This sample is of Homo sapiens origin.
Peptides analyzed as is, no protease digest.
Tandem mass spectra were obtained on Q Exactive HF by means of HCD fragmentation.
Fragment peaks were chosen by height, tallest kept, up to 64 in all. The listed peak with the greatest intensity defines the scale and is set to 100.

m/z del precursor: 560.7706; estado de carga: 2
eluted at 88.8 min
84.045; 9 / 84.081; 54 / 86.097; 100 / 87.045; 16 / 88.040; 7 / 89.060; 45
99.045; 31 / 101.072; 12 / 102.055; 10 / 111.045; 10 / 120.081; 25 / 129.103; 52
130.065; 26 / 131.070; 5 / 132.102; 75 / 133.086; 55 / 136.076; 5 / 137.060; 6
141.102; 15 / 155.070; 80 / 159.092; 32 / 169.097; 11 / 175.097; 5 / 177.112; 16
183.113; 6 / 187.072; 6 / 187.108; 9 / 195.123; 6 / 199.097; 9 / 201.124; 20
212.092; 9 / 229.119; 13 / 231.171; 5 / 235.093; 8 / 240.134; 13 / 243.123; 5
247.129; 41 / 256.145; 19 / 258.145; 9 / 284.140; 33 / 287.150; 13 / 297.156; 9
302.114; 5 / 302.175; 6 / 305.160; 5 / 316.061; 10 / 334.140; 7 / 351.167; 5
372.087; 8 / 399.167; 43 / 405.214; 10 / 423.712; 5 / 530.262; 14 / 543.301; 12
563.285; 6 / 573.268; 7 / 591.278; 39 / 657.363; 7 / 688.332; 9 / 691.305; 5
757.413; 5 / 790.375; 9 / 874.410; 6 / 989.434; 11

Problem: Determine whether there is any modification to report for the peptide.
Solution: The answer is no.

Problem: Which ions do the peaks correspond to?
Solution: {"84.045": "imm E-H2O", "84.081": "imm K-NH3", "86.097": "imm L/I", "88.040": "imm D", "102.055": "imm E", "120.081": "imm F", "132.102": "y1", "159.092": "imm W", "229.119": "y2-H2O", "240.134": "b2-H2O", "247.129": "y2", "258.145": "b2", "334.140": "int EFG", "399.167": "int PWD", "405.214": "b3", "530.262": "y4", "563.285": "a5", "573.268": "b5-H2O", "591.278": "b5", "688.332": "b6", "874.410": "b7", "989.434": "b8"}

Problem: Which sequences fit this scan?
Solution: KEFGEPWDL
Est. probability: 99%

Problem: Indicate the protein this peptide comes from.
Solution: Threonine--tRNA ligase, mitochondrial (TARS2, Q9BW92), residues 520 to 528.

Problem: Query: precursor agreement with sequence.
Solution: Since the calculated m/z is 560.7691, the error works out to +2.6 ppm.

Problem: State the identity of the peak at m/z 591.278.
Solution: m/z 591.278 is assigned as b5, that is, the first 5 residues (KEFGE), charge 1+.